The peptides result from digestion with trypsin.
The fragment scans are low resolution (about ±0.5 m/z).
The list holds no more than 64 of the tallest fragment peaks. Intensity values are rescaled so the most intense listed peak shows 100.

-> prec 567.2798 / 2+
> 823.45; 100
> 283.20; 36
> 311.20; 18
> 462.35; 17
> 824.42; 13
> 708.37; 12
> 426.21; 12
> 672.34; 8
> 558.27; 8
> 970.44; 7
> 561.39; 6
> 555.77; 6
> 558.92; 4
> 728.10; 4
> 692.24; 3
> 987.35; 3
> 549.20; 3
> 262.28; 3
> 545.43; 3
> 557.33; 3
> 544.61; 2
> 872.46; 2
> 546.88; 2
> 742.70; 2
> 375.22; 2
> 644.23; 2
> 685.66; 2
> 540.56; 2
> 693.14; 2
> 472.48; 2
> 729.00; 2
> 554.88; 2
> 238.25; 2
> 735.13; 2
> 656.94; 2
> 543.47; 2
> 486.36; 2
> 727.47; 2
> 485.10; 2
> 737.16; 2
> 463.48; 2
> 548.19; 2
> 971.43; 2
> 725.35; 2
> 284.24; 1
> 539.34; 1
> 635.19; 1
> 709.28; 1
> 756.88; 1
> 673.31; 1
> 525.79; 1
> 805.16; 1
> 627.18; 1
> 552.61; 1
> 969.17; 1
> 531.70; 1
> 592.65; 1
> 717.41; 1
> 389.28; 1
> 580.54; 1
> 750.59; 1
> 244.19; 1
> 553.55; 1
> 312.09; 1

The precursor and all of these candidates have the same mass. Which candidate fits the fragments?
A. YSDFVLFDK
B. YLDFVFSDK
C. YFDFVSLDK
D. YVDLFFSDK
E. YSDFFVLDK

Answer: C (YFDFVSLDK). Compare the matched b and y ions: 6 for A, 6 for B, 12 for C, 5 for D and 6 for E.

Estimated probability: 0.99
Peak annotations:
* 262.28 = y2+
* 283.20 = a2+
* 311.20 = b2+
* 375.22 = y3+
* 426.21 = b3+
* 462.35 = y4+
* 463.48 = y4+ iso1
* 558.27 = prec-H2O++
* 561.39 = y5+
* 672.34 = b5+
* 673.31 = b5+ iso1
* 708.37 = y6+
* 709.28 = y6+ iso1
* 823.45 = y7+
* 824.42 = y7+ iso1
* 872.46 = b7+
* 987.35 = b8+